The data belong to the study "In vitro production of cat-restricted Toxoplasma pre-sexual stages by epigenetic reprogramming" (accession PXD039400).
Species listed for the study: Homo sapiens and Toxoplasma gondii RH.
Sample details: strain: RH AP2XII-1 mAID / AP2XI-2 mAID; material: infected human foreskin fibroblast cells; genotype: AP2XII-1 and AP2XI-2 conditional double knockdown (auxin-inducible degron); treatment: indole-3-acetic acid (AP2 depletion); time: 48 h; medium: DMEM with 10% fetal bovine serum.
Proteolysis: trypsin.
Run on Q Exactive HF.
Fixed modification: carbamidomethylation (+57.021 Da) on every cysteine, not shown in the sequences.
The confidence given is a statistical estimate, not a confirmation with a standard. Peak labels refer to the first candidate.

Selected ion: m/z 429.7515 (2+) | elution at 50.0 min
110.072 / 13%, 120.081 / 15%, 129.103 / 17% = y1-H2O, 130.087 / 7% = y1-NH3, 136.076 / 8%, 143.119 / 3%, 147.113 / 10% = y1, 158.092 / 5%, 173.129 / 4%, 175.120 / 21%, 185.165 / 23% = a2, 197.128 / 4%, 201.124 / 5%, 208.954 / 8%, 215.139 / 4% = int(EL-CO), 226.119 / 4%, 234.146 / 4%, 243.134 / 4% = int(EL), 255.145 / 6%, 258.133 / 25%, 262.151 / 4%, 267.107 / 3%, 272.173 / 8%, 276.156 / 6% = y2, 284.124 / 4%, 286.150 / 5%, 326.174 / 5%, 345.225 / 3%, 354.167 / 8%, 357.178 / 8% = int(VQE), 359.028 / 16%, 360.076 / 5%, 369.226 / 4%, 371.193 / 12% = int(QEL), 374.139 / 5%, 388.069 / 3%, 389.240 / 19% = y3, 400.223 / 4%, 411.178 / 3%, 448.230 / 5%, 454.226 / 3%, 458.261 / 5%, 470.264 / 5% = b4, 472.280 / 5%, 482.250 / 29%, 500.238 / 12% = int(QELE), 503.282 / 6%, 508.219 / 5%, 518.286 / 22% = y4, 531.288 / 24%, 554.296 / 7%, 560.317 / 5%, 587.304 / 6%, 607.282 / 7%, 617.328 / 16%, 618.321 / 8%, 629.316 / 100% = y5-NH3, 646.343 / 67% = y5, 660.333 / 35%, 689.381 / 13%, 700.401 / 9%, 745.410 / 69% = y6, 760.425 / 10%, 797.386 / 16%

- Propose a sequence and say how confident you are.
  {"LVQELEK": 0.99}